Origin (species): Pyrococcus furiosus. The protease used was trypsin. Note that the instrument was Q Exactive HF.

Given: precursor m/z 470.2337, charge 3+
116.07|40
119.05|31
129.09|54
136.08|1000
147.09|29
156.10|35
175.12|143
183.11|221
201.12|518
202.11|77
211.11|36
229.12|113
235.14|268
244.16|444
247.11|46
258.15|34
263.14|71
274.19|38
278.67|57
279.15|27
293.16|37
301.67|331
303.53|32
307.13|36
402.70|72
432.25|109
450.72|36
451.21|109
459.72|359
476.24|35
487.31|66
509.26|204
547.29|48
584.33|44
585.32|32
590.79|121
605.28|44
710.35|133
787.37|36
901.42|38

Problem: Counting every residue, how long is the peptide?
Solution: Number of residues: 12.

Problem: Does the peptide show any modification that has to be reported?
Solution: Negative.

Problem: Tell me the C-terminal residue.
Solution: R = arginine.

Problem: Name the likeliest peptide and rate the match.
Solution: EVYVNSDDGRVR (prob. 99%)

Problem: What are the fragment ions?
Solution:
- 175.12: y1
- 274.19: y2
- 487.31: y4
- 244.16: y4 2+
- 301.67: y5 2+
- 402.70: y7 2+
- 459.72: y8 2+
- 509.26: y9 2+
- 590.79: y10 2+
- 229.12: b2
- 584.33: y5-H2O
- 585.32: y5-NH3
- 293.16: y5-NH3 2+
- 787.37: y7-NH3
- 901.42: y8-NH3
- 450.72: y8-H2O 2+
- 451.21: y8-NH3 2+
- 211.11: b2-H2O
- 201.12: a2
- 235.14: int. VY-CO
- 263.14: int. VY
- 136.08: imm(Y)